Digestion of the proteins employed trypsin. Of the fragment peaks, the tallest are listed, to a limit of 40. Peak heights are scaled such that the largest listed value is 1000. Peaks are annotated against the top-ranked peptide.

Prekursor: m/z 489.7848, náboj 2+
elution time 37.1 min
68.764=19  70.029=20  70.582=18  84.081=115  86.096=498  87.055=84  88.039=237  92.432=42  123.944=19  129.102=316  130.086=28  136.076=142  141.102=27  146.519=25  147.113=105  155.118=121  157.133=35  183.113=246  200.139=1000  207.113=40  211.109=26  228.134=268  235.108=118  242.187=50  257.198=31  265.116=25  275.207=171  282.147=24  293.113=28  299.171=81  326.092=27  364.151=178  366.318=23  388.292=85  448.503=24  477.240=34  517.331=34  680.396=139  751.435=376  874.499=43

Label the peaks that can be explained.
147.11 [y1 +K]; 275.21 [y2 +K]; 388.29 [y3 +I]; 517.33 [y4 +E]; 680.40 [y5 +Y]; 751.44 [y6 +A]; 228.13 [b2 +NL]; 299.17 [b3 +A]; 129.10 [y1-H2O]; 130.09 [y1-NH3]; 257.20 [y2-H2O]; 211.11 [b2-NH3]; 282.15 [b3-NH3]; 87.06 [a1]; 200.14 [a2]; 207.11 [int AY-CO]; 235.11 [int AY]; 242.19 [int IK]; 265.12 [int YE-CO]; 293.11 [int YE]; 364.15 [int AYE]; 84.08 [imm. K-NH3]; 86.10 [imm. L/I]; 136.08 [imm. Y]

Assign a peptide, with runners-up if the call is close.
NLAYEIKK
Estimated probability: 99%
Next best: n/a

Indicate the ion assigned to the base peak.
The ion a2 gives the peak at m/z 200.139; it corresponds to the first 2 residues (NL), charge 1+, minus CO.

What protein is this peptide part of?
Small ribosomal subunit protein bS6 (rpsF, P56013, Helicobacter pylori), residues 47 to 54.

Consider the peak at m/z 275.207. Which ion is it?
The ion y2 accounts for m/z 275.207: the last 2 residues (KK), charge 1+.